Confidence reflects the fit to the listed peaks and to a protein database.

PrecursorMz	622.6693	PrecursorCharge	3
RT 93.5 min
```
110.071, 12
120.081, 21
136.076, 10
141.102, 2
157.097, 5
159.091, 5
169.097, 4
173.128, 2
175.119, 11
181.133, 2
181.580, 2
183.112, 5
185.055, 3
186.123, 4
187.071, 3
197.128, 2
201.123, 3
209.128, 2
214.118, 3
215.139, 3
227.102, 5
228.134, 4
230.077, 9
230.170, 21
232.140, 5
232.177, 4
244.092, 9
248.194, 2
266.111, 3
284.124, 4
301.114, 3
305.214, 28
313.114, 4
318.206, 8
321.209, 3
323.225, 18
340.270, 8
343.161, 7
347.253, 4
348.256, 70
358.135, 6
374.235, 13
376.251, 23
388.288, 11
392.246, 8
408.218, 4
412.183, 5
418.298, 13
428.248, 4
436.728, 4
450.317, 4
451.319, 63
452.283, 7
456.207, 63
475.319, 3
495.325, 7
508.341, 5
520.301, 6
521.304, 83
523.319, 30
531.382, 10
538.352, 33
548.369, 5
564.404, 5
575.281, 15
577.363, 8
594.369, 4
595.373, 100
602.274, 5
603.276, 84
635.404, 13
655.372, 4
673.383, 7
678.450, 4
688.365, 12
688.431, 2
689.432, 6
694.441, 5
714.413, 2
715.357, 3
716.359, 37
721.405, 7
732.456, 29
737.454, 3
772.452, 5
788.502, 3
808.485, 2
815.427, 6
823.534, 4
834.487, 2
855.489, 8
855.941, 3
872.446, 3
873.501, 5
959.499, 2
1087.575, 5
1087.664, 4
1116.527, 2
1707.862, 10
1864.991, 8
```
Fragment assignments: 451.319 = y_1+ +K[TMTpro], 538.352 = y_2+ +S, 595.373 = y_3+ +G, 694.441 = y_4+ +V, 808.485 = y_5+ +N, 456.207 = b_1+ +[TMTpro]-C[Trioxidation], 603.276 = b_2+ +F, 716.359 = b_3+ +I, 815.427 = b_4+ +V, 872.446 = b_5+ +G, 577.363 = y_3-H2O+, 575.281 = a_2+, 688.365 = a_3+, 228.134 = internal VGA, 244.092 = internal GAD, 301.114 = internal ADN, 343.161 = internal VGAD, 358.135 = internal GADN, 120.081 = F immonium, 305.214 = cleaved tag
Ranked matches:
- [TMTpro]-C[Trioxidation]FIVGADNVGSK[TMTpro]	0.90
Formula: C68[13C]14H134N16[15N]4O26S
Monoisotopic mass: 1864.9850 Da
Precursor mass error: +0.6 ppm
Intensity explained: 44%
Cleavages seen: 10 of 11
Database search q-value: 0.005
Source protein: Large ribosomal subunit protein uL10 (Rplp0, P14869)
Position in protein: 27-38

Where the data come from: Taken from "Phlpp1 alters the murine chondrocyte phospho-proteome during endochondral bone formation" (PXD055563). The sample was taken from Mus musculus. Sample conditions: material: chondrocytes; extract: total protein (unenriched); fraction: 06. Proteolysis was carried out with trypsin. Instrument for these spectra: Orbitrap Fusion Lumos.